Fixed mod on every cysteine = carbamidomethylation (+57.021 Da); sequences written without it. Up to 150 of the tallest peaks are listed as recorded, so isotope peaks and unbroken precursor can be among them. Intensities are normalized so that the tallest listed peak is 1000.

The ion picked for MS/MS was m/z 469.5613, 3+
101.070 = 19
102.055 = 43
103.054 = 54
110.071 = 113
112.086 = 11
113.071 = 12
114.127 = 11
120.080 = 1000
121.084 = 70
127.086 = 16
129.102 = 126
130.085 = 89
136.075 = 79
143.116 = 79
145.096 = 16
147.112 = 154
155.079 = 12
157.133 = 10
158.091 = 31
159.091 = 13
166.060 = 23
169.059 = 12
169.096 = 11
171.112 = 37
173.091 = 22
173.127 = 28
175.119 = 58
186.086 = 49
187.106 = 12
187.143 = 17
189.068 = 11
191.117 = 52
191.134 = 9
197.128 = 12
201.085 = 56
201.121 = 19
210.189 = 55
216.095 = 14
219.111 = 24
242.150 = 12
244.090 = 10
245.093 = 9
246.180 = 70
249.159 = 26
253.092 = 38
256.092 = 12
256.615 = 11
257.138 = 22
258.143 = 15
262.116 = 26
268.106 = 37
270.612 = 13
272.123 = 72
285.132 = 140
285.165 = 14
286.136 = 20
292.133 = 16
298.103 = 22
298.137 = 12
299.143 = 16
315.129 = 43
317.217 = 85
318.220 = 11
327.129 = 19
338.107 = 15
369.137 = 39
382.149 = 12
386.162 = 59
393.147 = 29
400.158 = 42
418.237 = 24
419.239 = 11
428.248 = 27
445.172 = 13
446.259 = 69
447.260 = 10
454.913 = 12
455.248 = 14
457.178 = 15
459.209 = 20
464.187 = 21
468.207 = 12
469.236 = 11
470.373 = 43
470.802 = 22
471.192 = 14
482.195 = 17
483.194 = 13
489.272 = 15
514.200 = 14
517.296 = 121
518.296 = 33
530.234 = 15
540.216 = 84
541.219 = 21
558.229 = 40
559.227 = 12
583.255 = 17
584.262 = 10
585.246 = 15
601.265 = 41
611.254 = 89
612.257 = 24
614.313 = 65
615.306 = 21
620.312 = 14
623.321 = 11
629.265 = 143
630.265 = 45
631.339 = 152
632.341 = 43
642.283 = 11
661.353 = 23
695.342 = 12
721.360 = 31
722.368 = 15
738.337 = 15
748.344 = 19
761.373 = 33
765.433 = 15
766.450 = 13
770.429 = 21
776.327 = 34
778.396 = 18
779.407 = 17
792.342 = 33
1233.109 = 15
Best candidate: FHDGTAFNAEAVK
Posterior probability: 99%
Modified residues: none
Elemental formula: C63H91N17O20
Monoisotopic mass: 1405.6626 Da
Precursor mass error: -0.4 ppm
Bond coverage: 11 of 12
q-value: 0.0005
Matched peaks:
120.080  immonium F
147.112  y1+
631.339  y6+
629.265  b6+
285.132  b2+
129.102  y1-H2O+
517.296  y5+
110.071  immonium H
611.254  b6-H2O+
130.085  y1-NH3+
317.217  y3+
540.216  b5-H2O+
143.116  internal AV-CO
272.123  internal AEA
121.084  immonium F M+1
246.180  y2+
446.259  y4+
614.313  y6-NH3+
386.162  internal NAEA
201.085  internal AE
191.117  internal AF-CO
186.086  internal NA
630.265  b6+ M+1
315.129  internal NAE
102.055  immonium E
632.341  y6+ M+1
400.158  b3+
601.265  a6+
558.229  b5+
253.092  internal HD
171.112  internal AV
776.327  b7+
761.373  y7-NH3+
518.296  y5+ M+1
158.091  internal NA-CO
428.248  y4-H2O+
262.116  internal FN
219.111  internal AF
612.257  b6-H2O+ M+1
173.091  internal TA
257.138  a2+
541.219  b5-H2O+ M+1
286.136  b2+ M+1
778.396  y7+
145.096  internal TA-CO
530.234  a5+
457.178  b4+
270.612  b5-H2O++
155.079  internal TA-H2O
382.149  b3-H2O+
318.220  y3+ M+1
447.260  y4+ M+1

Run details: Enzyme used for proteolysis: trypsin. Mass spectrometer used: Q Exactive HF-X.